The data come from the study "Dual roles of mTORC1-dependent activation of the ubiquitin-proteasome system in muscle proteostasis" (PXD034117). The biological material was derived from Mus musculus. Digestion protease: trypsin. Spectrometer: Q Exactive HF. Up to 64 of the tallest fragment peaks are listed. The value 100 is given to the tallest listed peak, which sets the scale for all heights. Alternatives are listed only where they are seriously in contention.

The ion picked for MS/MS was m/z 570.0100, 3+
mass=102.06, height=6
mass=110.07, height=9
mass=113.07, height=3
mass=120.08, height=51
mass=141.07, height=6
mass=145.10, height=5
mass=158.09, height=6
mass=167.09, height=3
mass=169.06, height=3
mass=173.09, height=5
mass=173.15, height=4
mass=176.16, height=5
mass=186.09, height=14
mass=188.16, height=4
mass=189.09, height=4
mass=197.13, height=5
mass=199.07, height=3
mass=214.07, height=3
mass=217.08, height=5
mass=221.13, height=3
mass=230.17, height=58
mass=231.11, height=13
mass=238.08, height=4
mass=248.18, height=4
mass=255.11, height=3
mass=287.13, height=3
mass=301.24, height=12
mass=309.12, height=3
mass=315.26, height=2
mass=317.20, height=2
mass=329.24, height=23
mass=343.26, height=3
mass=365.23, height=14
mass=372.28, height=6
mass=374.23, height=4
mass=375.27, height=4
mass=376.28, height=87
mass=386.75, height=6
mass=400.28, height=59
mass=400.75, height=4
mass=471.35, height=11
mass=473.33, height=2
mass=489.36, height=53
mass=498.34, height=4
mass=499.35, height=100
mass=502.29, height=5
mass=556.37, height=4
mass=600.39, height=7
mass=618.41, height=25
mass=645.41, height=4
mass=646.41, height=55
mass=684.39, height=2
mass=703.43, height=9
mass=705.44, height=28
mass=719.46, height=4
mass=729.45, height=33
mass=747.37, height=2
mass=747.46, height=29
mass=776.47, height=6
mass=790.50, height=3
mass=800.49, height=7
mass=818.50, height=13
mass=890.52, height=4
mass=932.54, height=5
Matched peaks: y1 +K[TMT6plex] 376.28; y2 +I 489.36; y3 +E 618.41; y4 +S 705.44; y5 +A 776.47; y6 +N 890.52; b1 +[TMT6plex]-V 329.24; b2 +A 400.28; b3 +V 499.35; b4 +F 646.41; b5 +T 747.46; b6 +A 818.50; b7 +N 932.54; y3-H2O 600.39; b5-H2O 729.45; b6-H2O 800.49; a1 301.24; a2 372.28; a3 471.35; a5 719.46; a6 790.50; int TA-CO 145.10; int AN-CO 158.09; int TA 173.09; int AN 186.09; int SE-CO 189.09; int SE-H2O 199.07; int SE 217.08; int TAN 287.13; imm E 102.06; imm F 120.08; intact tag 230.17
Suggested sequence: [TMT6plex]-VAVFTANASEIK[TMT6plex]
Confidence: 0.99
Alternatives: -
Elemental formula: C72[13C]8H132N16[15N]2O22; Calculated monoisotopic mass: 1706.9973 Da; Precursor error: +6.4 ppm; Bonds covered: 11 of 11; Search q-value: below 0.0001; Organism: Mus musculus; Neutral mass: 1707.008 Da; Stretches of unproven order: none